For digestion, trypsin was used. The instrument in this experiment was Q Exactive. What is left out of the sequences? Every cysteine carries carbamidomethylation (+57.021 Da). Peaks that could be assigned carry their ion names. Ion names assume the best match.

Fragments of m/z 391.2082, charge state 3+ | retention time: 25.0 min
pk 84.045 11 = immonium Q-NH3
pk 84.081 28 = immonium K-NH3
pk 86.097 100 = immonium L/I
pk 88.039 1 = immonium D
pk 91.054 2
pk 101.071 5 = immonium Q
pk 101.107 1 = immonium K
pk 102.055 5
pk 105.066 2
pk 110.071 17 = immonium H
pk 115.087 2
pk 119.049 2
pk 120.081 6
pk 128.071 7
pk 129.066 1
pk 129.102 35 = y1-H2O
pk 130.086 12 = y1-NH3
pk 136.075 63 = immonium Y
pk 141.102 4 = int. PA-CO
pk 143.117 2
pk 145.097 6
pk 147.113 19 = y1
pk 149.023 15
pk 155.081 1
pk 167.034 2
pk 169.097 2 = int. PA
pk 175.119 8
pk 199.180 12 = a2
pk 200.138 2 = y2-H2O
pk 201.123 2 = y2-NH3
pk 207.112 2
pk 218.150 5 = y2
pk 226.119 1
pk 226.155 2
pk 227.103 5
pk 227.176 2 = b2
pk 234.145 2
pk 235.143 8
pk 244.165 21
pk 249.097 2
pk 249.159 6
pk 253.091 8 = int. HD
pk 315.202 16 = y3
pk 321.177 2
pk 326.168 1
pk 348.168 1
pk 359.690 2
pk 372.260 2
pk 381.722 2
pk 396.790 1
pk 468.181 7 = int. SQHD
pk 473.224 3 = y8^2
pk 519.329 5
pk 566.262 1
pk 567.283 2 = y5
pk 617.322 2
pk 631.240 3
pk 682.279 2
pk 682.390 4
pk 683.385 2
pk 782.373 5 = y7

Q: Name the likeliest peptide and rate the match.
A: {"ILYSQHDPAK": "near certain, 99%"}